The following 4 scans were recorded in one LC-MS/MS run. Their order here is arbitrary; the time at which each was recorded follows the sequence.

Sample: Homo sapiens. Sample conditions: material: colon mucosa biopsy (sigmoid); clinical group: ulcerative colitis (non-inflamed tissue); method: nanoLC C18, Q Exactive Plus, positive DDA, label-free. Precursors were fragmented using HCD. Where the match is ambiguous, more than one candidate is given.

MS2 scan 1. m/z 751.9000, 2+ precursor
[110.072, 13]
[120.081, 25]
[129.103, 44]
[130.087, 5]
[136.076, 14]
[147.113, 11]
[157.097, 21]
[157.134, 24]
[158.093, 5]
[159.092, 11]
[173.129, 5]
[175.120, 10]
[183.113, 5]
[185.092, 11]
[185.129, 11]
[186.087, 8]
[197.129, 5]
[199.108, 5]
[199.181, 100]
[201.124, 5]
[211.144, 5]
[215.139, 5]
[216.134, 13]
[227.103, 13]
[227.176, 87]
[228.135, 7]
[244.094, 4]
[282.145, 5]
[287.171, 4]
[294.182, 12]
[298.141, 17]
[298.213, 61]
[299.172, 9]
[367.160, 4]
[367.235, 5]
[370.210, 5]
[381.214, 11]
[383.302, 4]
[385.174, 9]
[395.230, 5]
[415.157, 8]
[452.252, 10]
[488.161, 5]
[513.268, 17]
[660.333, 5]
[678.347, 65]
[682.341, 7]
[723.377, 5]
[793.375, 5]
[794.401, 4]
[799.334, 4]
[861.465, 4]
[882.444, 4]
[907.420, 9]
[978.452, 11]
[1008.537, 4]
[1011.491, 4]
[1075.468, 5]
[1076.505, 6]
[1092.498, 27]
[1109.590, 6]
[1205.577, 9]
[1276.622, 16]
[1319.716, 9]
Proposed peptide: LIAINANDPEASKF (prob. 99%)
Fragment matches: 120.081 F immonium, 157.134 int IA-CO, 158.093 int NA-CO, 185.129 int IA, 186.087 int NA, 199.108 int PE-CO, 199.181 a2, 216.134 int SK, 227.103 int PE, 227.176 b2, 228.135 int IN, 287.171 int ASK, 294.182 y2, 298.141 int PEA, 298.213 b3, 299.172 int AIN, 370.210 int AINA, 381.214 y3, 385.174 int PEAS, 415.157 int NAND, 452.252 y4, 513.268 int PEASK, 660.333 y6-H2O, 678.347 y6, 793.375 y7, 907.420 y8, 978.452 y9, 1075.468 y10-NH3, 1092.498 y10, 1205.577 y11, 1276.622 y12
RT (min): 121.3

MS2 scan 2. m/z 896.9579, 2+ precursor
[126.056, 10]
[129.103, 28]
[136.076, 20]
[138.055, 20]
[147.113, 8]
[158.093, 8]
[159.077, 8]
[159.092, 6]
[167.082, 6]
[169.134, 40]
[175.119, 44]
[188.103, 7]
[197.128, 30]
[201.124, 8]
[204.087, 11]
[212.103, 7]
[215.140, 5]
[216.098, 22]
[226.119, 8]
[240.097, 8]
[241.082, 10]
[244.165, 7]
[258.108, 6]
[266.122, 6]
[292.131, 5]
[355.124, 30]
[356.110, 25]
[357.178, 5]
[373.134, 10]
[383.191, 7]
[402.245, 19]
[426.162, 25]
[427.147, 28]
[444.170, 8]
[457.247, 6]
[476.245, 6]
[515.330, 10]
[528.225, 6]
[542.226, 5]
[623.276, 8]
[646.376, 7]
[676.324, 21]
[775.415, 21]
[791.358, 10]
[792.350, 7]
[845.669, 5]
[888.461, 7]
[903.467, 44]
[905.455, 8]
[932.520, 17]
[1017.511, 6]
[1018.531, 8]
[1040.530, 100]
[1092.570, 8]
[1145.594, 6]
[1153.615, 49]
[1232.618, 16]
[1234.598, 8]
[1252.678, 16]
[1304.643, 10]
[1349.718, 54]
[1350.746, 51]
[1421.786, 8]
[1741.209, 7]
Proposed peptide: QEDAPVIHQEMIGGLR (prob. 99%)
Fragment matches: 158.093 y1-NH3, 169.134 int PV-CO, 175.119 y1, 197.128 int PV, 240.097 b2-H2O, 241.082 b2-NH3, 258.108 b2, 355.124 b3-H2O, 356.110 b3-NH3, 373.134 b3, 383.191 int DAPV, 402.245 y4, 426.162 b4-H2O, 427.147 b4-NH3, 444.170 b4, 515.330 y5, 646.376 y6, 775.415 y7, 903.467 y8, 1040.530 y9, 1153.615 y10, 1252.678 y11
RT (min): 94.4

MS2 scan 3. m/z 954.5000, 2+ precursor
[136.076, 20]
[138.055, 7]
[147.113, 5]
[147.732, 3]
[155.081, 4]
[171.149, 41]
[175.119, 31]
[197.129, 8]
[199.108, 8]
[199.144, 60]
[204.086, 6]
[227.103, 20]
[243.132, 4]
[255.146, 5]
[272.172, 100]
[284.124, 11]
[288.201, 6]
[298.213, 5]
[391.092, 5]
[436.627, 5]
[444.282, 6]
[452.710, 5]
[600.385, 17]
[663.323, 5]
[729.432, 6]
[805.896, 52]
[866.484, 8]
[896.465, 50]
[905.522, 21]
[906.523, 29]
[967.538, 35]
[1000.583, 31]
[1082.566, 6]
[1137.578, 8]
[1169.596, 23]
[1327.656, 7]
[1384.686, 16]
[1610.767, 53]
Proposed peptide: VVVPEGSASDTHEQAILR (prob. 99%)
Fragment matches: 171.149 a2, 175.119 y1, 197.129 int VP, 199.108 int PE-CO, 199.144 b2, 227.103 int PE, 284.124 int PEG, 288.201 y2, 298.213 b3, 600.385 y5, 729.432 y6, 805.896 y15++, 866.484 y7, 896.465 y17-NH3++, 967.538 y8, 1082.566 y9, 1169.596 y10, 1327.656 y12, 1384.686 y13, 1610.767 y15
RT (min): 69.1

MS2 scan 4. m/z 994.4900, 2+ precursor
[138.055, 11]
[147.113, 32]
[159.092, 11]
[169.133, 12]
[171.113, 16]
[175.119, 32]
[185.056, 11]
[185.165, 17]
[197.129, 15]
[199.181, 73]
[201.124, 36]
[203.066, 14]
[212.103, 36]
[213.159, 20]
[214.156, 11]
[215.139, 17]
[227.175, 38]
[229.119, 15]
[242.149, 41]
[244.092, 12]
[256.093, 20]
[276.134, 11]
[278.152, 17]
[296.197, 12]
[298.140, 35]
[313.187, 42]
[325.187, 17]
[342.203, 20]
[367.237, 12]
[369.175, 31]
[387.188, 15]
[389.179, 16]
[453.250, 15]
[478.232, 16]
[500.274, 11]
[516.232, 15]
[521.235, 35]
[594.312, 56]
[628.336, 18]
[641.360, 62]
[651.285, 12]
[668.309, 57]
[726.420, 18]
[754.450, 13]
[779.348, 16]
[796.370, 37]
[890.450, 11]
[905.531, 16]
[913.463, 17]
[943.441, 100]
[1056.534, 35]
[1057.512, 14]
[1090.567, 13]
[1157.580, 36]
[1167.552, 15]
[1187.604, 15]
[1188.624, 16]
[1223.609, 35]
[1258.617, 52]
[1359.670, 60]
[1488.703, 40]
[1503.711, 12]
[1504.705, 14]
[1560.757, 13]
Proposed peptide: ILDSAETTTLFQFNEMK (prob. 99%)
Fragment matches: 147.113 y1, 185.056 int DS-H2O, 197.129 int TL-H2O, 199.181 a2, 201.124 int LD-CO, 203.066 int DS, 215.139 int TL, 227.175 b2, 229.119 int LD, 244.092 int NE, 276.134 int FQ, 278.152 y2, 342.203 b3, 387.188 int LDSA, 389.179 y3-H2O, 500.274 b5, 521.235 y4, 651.285 y5-NH3, 668.309 y5, 779.348 y6-NH3, 796.370 y6, 943.441 y7, 1056.534 y8, 1157.580 y9, 1258.617 y10, 1359.670 y11, 1488.703 y12
RT (min): 183.6